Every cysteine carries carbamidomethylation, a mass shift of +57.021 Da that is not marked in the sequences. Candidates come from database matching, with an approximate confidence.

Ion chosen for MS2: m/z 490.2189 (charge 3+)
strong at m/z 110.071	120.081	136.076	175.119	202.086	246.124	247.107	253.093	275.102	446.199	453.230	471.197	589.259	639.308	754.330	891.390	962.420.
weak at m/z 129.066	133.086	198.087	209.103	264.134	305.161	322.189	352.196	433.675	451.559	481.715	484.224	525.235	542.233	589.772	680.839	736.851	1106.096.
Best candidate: QYGASAHDWMFR 0.99
Modifications: none
Calculated mass: 1467.6354 Da
Error: -0.3 ppm
Explained intensity: 71%
Bond coverage: 9 of 11
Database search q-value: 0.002
Protein: Branched-chain-amino-acid aminotransferase, mitochondrial (Bcat2, O35855)
Residues: 381-392
Taxon: Mus musculus
Measured neutral mass: 1467.635 Da
Interpreted peaks: immonium H at 110.071, y5 at 754.330, y4 at 639.308, immonium Y at 136.076, y6 2+ at 446.199, b2-NH3 at 275.102, y1 at 175.119, immonium F at 120.081, y10 2+ at 589.259, internal HD at 253.093, y6 at 891.390, y3 at 453.230, y7 at 962.420, y2-NH3 at 305.161, y2 at 322.189, y7 2+ at 481.715, y8 2+ at 525.235, internal AH at 209.103, internal GA at 129.066, p-H2O 3+ at 484.224, a2 at 264.134

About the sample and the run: The sample was prepared from Mus musculus. Sample conditions: strain: 3T3-L1; material: differentiating adipocyte cells; extract: acetyl-lysine peptide immunoaffinity enrichment. The peptides come from proteins digested with trypsin. Measurements were performed with Q Exactive HF as the instrument.